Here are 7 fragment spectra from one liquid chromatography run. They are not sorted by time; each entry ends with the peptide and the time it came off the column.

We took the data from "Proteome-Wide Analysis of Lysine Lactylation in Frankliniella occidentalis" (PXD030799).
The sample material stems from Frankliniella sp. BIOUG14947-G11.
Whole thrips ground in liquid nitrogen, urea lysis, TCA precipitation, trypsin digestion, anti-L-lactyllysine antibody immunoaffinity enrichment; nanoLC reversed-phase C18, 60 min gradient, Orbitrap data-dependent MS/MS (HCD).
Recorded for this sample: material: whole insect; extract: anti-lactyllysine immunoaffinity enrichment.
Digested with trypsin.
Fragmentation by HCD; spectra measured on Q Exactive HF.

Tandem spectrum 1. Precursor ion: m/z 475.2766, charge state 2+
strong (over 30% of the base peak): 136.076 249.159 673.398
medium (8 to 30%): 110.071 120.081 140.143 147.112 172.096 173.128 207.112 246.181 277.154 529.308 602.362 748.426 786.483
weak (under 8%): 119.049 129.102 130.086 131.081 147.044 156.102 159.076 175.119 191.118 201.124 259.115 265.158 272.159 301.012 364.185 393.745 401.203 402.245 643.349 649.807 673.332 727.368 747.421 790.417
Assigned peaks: y1 +R (175.119), y3 +NL (402.245), y4 +K(lac) (602.362), y5 +A (673.398), y6 +L (786.483), y6²⁺ (393.745), b2 +YL (277.154), a2 (249.159), int AK(lac) (272.159), imm. Y (136.076)
Likeliest peptide: YLAK(lac)NLR (prob. 90%)
Elution time: 28.9 minutes

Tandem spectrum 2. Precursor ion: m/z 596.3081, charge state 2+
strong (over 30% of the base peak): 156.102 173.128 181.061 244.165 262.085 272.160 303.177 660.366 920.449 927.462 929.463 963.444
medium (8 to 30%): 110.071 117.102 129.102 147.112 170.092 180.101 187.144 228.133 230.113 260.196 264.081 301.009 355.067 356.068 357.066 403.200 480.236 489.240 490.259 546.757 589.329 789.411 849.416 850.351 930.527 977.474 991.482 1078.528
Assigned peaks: y1 +K (147.112), y5 (490.259), y6 +V (589.329), y7 +A (660.366), y8 +E (789.411), y9 +M (920.449), y10 +A (991.482), b2 +K(lac)A (272.160), b3 +M (403.200), y1-H2O (129.102), a1 (173.128), a2 (244.165)
Likeliest peptide: K(lac)AMEAVASQGK (prob. 90%)
Elution time: 22.2 minutes

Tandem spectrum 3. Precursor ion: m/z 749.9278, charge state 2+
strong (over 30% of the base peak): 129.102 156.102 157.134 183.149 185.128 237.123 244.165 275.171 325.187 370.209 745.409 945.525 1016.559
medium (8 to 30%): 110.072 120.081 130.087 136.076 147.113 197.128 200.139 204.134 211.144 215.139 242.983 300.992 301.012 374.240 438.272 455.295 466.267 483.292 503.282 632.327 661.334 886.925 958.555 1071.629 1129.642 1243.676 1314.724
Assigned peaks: y1 +K (147.113), y2 +G (204.134), y3 +A (275.171), y4 +V (374.240), y5 +E (503.282), y6 +E (632.327), y7 +L (745.409), y8 +K(lac) (945.525), y9 +A (1016.559), y10 +L (1129.642), y12 +AN (1314.724), b2 +LA (185.128), b4 +AN (370.209), b5 +L (483.292), y1-H2O (129.102), y1-NH3 (130.087), b5-NH3 (466.267), a2 (157.134), a5 (455.295)
Likeliest peptide: LAANLAK(lac)LEEVAGK (prob. 90%)
Elution time: 55.6 minutes

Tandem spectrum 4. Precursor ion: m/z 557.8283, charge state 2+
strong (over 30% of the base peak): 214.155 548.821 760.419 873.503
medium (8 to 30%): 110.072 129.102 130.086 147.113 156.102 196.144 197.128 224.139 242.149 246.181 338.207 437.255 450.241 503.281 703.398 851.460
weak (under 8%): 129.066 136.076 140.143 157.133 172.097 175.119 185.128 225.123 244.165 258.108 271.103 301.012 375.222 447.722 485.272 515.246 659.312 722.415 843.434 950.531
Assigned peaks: y1 +K (147.113), y2 +V (246.181), y3 +E (375.222), y4 +Q (503.281), y5 +K(lac) (703.398), y6 +G (760.419), y7 +L (873.503), y7²⁺ (437.255), b2 +QI (242.149), y1-H2O (129.102), y1-NH3 (130.086), y4-H2O (485.272), b2-H2O (224.139), b2-NH3 (225.123), b3-NH3 (338.207), b6-H2O (722.415), b7-H2O (851.460), b8-H2O (950.531), a2 (214.155), precursor-H2O²⁺ (548.821), int QE (258.108), int GK(lac)QE (515.246)
Likeliest peptide: QILGK(lac)QEVK (prob. 90%)
Elution time: 29.6 minutes

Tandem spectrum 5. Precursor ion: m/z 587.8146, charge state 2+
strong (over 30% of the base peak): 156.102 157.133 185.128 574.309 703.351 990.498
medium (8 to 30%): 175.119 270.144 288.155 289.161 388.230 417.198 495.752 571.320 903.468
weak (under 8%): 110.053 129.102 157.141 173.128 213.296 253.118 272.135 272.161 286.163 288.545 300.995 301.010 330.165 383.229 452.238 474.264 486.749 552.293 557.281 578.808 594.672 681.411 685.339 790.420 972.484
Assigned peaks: y1 +R (175.119), y2 +N (289.161), y3 +V (388.230), y4 +W (574.309), y5 +E (703.351), y6 +K(lac) (903.468), y6²⁺ (452.238), y7 +S (990.498), y7²⁺ (495.752), y8²⁺ +L (552.293), b2 +AL (185.128), b3 +S (272.161), y2-NH3 (272.135), y4-NH3 (557.281), y5-H2O (685.339), y7-H2O (972.484), y7-H2O²⁺ (486.749), a2 (157.133), precursor-H2O²⁺ (578.808), int SK(lac)-H2O (270.144), int SK(lac) (288.155), int K(lac)E (330.165), int SK(lac)E (417.198)
Likeliest peptide: ALSK(lac)EWVNR (prob. 90%)
Elution time: 37.2 minutes

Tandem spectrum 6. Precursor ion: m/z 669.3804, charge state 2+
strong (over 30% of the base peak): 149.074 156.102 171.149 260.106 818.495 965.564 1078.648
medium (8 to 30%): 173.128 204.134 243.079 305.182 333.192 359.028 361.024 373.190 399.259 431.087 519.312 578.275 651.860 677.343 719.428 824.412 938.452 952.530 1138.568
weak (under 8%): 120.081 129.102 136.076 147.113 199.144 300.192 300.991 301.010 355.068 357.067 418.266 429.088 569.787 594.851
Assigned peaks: y1 +K (147.113), y2 +G (204.134), y3 +T (305.182), y4 +L (418.266), y5 +T (519.312), y6 +K(lac) (719.428), y7 +V (818.495), y8 +F (965.564), y9 +I (1078.648), b2 +MQ (260.106), b3 +I (373.190), y1-H2O (129.102), y10-H2O²⁺ (594.851), b2-NH3 (243.079), int VK(lac) (300.192), imm. F (120.081)
Likeliest peptide: MQIFVK(lac)TLTGK (prob. 90%)
Elution time: 55.5 minutes

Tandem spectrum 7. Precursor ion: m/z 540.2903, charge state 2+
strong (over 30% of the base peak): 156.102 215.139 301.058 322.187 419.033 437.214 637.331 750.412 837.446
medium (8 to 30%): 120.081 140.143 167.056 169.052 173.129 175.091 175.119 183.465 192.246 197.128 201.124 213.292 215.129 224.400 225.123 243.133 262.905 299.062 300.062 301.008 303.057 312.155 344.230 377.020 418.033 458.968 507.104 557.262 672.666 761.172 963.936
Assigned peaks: y1 +R (175.119), y2 +F (322.187), y3 +D (437.214), y4 +K(lac) (637.331), y5 +L (750.412), y6 +S (837.446), b2 +EL (243.133), b2-H2O (225.123), b3-H2O (312.155), a2 (215.139), int LS-CO (173.129), int LS (201.124), imm. F (120.081)
Likeliest peptide: ELSLK(lac)DFR (prob. 90%)
Elution time: 51.6 minutes